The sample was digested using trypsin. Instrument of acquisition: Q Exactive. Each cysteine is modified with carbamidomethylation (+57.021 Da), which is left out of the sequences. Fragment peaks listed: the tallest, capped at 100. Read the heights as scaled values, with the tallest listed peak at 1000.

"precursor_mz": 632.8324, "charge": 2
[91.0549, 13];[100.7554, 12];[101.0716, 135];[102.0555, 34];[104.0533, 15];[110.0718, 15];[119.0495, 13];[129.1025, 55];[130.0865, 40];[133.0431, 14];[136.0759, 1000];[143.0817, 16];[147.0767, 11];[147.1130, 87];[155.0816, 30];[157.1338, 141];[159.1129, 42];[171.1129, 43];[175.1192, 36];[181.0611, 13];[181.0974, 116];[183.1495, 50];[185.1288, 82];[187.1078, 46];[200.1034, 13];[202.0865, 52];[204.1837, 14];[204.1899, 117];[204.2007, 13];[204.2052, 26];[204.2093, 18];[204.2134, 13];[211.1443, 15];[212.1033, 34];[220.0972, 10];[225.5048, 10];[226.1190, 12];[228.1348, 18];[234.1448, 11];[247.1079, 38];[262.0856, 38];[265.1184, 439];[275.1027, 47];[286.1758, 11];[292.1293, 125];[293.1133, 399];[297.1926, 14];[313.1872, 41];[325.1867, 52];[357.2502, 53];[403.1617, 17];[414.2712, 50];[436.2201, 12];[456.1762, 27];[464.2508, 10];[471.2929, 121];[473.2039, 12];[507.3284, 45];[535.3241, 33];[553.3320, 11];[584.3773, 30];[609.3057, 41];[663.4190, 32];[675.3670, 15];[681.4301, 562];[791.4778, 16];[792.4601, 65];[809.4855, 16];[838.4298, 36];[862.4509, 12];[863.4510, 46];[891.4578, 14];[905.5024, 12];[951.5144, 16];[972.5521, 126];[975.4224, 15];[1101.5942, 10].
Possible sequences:
#1 YEYQPLGGPIK	0.99
Chemical formula: C60H89N13O17
Error: +0.2 ppm
Share of listed intensity explained: 73%
Bond coverage: 9 of 10
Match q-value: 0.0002
Residues the ladder does not order: P9-I10
What each peak is: 101.0716: imm. Q, 102.0555: imm. E, 129.1025: y1-H2O, 130.0865: y1-NH3, 136.0759: imm. Y, 147.1130: y1, 155.0816: int. GP, 171.1129: int. LG, 183.1495: int. PL-CO, 211.1443: int. PL, 212.1033: int. GGP, 226.1190: int. QP, 228.1348: int. LGG, 265.1184: a2, 275.1027: b2-H2O, 292.1293: int. YQ, 293.1133: b2, 325.1867: int. PLGG, 357.2502: y3, 414.2712: y4, 456.1762: b3, 471.2929: y5, 535.3241: int. PLGGPI, 584.3773: y6, 681.4301: y7, 792.4601: y8-NH3, 809.4855: y8, 972.5521: y9, 1101.5942: y10